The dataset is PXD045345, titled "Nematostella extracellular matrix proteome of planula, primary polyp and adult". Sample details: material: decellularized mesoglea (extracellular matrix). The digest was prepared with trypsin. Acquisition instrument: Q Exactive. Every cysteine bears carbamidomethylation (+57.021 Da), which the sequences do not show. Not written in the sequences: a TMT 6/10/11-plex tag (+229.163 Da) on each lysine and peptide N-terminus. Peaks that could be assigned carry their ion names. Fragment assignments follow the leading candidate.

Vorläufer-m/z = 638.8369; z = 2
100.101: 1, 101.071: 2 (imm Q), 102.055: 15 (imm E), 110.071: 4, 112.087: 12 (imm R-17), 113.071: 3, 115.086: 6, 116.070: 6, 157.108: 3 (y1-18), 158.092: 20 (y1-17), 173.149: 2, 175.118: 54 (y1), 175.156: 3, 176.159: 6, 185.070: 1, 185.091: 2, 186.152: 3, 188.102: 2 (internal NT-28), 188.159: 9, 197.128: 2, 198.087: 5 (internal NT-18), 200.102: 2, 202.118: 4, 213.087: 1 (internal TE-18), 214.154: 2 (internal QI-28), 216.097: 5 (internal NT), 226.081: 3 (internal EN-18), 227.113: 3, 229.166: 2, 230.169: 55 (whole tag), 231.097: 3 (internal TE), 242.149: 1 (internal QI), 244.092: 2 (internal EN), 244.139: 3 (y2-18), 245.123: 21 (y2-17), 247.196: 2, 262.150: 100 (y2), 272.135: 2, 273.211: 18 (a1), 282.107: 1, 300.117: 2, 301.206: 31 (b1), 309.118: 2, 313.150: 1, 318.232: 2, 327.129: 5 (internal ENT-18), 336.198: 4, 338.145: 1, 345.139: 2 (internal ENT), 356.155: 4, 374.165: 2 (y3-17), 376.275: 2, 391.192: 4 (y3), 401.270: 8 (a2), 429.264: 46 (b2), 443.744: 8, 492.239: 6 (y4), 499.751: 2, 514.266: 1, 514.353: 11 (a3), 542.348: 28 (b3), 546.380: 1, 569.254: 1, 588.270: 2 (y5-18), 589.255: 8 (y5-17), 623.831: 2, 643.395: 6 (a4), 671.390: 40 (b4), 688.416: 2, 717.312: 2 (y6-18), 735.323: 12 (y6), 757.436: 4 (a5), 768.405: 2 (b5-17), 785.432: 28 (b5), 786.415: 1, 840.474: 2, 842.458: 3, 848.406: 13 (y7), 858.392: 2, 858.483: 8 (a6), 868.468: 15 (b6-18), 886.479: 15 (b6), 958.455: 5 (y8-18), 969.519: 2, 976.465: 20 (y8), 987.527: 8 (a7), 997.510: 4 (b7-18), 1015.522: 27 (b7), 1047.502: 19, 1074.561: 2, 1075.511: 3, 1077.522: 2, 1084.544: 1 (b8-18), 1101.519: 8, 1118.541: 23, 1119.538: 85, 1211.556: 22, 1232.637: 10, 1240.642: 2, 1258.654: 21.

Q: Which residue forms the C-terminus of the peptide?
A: R, that is, arginine.

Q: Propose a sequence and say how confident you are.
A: {"AQIENTESR": "secure"}

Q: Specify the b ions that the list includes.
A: b1, b2, b3, b4, b5, b6 and b7.

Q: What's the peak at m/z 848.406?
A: The ion at m/z 848.406 is y7, corresponding to the last 7 residues (IENTESR), charge 1+.

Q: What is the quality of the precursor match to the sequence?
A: Expected m/z 638.8384; deviation -2.3 ppm.

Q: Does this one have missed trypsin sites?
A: It has none.